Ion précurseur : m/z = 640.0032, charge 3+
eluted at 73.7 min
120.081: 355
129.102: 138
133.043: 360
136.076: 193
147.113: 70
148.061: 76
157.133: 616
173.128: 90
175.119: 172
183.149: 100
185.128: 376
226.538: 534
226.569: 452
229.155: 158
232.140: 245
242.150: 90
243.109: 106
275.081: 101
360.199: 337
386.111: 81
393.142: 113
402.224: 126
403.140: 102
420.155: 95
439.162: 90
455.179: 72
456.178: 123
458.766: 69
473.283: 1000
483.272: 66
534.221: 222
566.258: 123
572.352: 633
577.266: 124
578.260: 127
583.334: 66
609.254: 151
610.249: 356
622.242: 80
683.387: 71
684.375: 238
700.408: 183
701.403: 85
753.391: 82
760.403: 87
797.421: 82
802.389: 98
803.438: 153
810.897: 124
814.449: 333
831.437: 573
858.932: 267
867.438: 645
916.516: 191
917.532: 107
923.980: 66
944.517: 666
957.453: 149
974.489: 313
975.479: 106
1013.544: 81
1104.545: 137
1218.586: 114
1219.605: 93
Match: ALIDRDFIC(+57.02)NQVLQGR
Confidence: near certain
Chemical formula: C82H136N26O25S | Precursor error: -0.7 ppm | Bonds covered: 14 of 15 | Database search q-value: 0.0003 | Source protein: ABC transporter substrate-binding protein (CBS1_04840, A0ABX5QRL8)
Peaks accounted for:
mz,ion
120.081,imm F
133.043,imm C(cam)
157.133,a2
175.119,y1
185.128,b2
232.140,y2
242.150,int(LQ)
243.109,int(NQ)
275.081,int(C(+57.02)N)
360.199,y3
403.140,int(C(+57.02)NQ)
473.283,y4
572.352,y5
683.387,y6-NH3
684.375,b6
700.408,y6
753.391,y12^2
797.421,y7-NH3
802.389,y13-NH3^2
803.438,a7
810.897,y13^2
814.449,y7
831.437,b7
858.932,y14-NH3^2
867.438,y14^2
923.980,y15^2
944.517,b8
957.453,y8-NH3
974.489,y8
1104.545,b9
1218.586,b10

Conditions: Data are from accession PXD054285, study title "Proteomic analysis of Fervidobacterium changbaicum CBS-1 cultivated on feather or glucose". This one is from Fervidobacterium changbaicum. Recorded for this sample: strain: CBS-1; genome: CP026721. Peptides were produced with trypsin as the protease. Run on Orbitrap Exploris 480.